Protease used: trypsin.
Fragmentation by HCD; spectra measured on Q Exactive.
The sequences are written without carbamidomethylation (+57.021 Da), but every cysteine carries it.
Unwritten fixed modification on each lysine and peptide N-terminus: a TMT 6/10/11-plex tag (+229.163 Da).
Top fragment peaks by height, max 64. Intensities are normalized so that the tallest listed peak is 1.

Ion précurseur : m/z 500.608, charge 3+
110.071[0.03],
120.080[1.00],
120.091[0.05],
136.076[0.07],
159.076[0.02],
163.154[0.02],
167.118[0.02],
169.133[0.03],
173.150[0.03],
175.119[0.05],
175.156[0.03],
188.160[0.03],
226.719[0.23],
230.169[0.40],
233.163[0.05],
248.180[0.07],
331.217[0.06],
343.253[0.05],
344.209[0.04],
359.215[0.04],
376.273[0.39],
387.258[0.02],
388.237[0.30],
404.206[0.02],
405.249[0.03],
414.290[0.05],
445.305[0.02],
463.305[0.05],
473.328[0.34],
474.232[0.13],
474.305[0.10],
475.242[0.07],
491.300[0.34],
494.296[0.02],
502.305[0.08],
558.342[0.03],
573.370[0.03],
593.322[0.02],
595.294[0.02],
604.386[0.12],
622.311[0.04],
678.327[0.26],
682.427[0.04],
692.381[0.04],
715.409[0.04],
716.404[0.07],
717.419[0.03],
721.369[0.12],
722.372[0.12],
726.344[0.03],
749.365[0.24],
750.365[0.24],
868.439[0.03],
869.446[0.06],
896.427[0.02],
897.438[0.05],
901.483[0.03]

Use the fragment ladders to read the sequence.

From precursor m/z 500.608 and charge 3+, the neutral mass comes to 1498.802 Da.

y ions read from the C-terminal end; the starting point is water plus a proton (19.018):
y1 376.273: +357.255 = K(+229.16)
y2 491.300: +115.027 = D
y3 604.386: +113.086 = L/I
Last y ion to MH+: 895.42 = residues not identified by this step

b series from the N-terminal end, starting value H+ (1.007):
b1 359.215: +358.208 = E with the terminal +229.16
b2 474.232: +115.017 = D
b4 678.327: +204.095 = a mass that would fit F + G
b5 749.365: +71.038 = A
b6 896.427: +147.062 = F
From the last b ion to the whole peptide (MH+, less water): 585.37 = residues not identified by this step

These singly charged ions give only part of the sequence: ED[gap 204.095]AFLDK. L = Leu or Ile.

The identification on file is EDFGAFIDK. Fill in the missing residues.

204.095 Da is FG, whose residues add up to 204.090.
Peptide mass: 1498.807 Da (calculated).

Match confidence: 0.99
Peak identities: imm F (120.080); intact tag (230.169); a1 (331.217); b1 (359.215); y1 (376.273); b2 (474.232); b2 13C (475.242); y2 (491.300); a3 (593.322); y3 (604.386); b4 (678.327); a5 (721.369); b5 (749.365); a6 (868.439); b6 (896.427)